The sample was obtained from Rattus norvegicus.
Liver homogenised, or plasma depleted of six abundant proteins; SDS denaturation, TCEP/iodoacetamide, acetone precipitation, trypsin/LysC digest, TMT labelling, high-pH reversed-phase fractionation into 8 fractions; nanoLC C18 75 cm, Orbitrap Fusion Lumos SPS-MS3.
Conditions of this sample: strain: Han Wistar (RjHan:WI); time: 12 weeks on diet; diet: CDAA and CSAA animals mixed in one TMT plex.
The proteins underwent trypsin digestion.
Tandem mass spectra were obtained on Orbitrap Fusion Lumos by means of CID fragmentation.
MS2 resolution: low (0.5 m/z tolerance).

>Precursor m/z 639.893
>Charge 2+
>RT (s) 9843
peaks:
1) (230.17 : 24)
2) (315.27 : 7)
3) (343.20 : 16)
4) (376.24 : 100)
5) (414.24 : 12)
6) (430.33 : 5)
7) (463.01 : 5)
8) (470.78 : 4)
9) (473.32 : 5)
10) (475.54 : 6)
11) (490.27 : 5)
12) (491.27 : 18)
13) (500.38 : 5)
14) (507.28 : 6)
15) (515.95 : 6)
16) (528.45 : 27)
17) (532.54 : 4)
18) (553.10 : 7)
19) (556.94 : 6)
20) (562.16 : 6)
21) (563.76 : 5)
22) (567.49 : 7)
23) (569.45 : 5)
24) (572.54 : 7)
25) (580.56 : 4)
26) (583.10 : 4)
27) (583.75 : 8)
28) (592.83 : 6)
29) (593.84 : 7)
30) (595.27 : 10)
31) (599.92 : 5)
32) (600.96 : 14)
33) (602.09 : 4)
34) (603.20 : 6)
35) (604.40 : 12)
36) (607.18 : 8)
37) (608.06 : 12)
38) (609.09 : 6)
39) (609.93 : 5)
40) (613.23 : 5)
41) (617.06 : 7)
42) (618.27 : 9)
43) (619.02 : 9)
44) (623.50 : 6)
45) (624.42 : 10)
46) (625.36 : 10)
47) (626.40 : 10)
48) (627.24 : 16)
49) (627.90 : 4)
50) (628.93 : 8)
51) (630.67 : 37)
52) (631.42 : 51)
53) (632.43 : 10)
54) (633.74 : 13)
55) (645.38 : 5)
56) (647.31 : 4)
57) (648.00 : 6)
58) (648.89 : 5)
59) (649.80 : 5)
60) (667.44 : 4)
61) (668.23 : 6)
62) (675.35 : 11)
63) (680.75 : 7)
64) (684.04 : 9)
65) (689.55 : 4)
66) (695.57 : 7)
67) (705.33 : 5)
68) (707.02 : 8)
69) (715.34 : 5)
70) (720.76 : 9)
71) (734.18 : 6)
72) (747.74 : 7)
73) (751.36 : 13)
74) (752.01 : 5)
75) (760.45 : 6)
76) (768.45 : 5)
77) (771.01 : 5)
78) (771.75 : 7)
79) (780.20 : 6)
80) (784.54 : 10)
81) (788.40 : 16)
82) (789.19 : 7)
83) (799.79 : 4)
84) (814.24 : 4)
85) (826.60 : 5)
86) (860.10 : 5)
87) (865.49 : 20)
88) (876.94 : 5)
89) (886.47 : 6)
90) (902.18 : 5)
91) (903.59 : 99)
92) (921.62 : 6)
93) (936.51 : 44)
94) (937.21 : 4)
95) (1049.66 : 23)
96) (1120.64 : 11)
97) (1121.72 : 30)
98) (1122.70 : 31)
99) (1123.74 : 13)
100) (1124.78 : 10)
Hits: {"(tmt)-IANFLDK(tmt)": "very high"}
Mods: a TMT 6/10/11-plex tag on the N-terminus and a TMT 6/10/11-plex tag on K7 | Monoisotopic mass: 1277.7749 Da | Matched intensity: 40% | Bond coverage: 6 of 6 | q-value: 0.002 | Organism: Rattus norvegicus | Residues whose order the peaks leave open: none
Annotation:
315.27: a1+
343.20: b1+
376.24: y1+
414.24: b2+
473.32: y2-H2O+
491.27: y2+
500.38: a3+
528.45: b3+
604.40: y3+
630.67: precursor-H2O++
675.35: b4+
751.36: y4+
760.45: a5+
788.40: b5+
865.49: y5+
886.47: b6-NH3+
903.59: b6+
936.51: y6+